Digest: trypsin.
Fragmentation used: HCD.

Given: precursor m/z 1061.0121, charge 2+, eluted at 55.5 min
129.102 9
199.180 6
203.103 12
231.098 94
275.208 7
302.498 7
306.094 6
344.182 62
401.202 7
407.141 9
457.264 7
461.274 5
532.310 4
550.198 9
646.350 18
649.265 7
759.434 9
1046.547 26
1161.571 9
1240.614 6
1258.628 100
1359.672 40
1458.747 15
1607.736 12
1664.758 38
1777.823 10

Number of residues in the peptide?
20 residues long.

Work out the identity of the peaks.
y2 +KK = 275.21; y4 +GE = 461.27; y5 +A = 532.31; y6 +N = 646.35; y7 +I = 759.43; y10 +GTE = 1046.55; y11 +D = 1161.57; y12 +P = 1258.63; y13 +T = 1359.67; y14 +V = 1458.75; y15 +C(mmts) = 1607.74; y16 +G = 1664.76; b2 +TE = 231.10; b3 +I = 344.18; b4 +I = 457.26; y1-H2O = 129.10; y12-H2O = 1240.61; a2 = 203.10; internal GC(mmts)V = 306.09; internal GTEI = 401.20; internal GC(mmts)VT = 407.14

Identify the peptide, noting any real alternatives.
TEIIGC(mmts)VTPDGTEINAGEKK (confident)